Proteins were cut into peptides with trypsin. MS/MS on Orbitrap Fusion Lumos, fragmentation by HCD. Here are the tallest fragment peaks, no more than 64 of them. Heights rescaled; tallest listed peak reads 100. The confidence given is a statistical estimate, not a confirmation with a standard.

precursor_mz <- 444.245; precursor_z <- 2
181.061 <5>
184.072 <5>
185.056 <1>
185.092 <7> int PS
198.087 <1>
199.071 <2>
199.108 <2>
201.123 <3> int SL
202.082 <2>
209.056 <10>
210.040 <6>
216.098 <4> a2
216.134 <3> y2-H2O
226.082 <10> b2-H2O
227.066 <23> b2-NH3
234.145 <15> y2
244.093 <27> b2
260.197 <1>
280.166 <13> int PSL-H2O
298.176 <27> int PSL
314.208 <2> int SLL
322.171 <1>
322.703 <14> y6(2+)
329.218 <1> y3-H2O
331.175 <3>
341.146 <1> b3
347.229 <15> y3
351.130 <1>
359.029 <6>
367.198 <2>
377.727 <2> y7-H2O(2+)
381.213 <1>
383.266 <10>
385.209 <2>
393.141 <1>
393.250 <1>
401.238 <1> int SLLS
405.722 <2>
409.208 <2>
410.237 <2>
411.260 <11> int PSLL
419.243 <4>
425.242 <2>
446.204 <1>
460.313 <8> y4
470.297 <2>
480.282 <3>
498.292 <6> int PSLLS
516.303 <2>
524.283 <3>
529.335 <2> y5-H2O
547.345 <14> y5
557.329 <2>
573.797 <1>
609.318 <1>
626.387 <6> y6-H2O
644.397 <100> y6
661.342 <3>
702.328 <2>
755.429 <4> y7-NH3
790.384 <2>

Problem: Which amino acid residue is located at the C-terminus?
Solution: K, that is, lysine.

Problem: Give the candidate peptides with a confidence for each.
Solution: DQPSLLSK
Assignment confidence: firm, 99%

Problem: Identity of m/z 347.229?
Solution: Ion y3 is the peak at m/z 347.229: the last 3 residues (LSK), charge 1+.

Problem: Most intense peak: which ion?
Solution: The ion observed at m/z 644.397 is y6. It represents the last 6 residues (PSLLSK), charge 1+.